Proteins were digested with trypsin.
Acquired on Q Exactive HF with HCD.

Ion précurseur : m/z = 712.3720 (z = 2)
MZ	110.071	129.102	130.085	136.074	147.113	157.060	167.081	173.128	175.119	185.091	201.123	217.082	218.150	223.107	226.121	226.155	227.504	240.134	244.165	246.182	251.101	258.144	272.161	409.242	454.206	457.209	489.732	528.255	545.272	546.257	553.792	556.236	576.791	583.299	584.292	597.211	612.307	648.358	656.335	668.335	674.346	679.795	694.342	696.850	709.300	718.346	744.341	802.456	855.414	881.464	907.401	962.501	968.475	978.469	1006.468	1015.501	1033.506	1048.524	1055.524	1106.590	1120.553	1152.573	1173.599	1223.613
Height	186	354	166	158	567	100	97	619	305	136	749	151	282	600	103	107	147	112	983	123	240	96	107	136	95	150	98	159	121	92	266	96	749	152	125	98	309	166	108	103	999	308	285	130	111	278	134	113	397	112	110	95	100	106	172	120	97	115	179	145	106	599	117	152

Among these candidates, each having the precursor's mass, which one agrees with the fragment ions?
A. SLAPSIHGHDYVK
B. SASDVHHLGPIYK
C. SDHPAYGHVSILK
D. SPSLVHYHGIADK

Which one? A, SLAPSIHGHDYVK. The counts of b and y ions that match are 13 for A, 1 for B, 1 for C and 3 for D.

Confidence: confident, 99%
Peak annotations: y1 = 147.113, y2 = 246.182, y3 = 409.242, y6 = 718.346, y7 = 855.414, y9 = 1055.524, y10 = 1152.573, y10^2 = 576.791, y11 = 1223.613, y11^2 = 612.307, b2 = 201.123, b3 = 272.161, b10 = 1015.501, y1-H2O = 129.102, y1-NH3 = 130.085, a2 = 173.128, a3 = 244.165, internal-PS-H2O = 167.081, internal-PS = 185.091, Imm-H = 110.071, Imm-Y = 136.074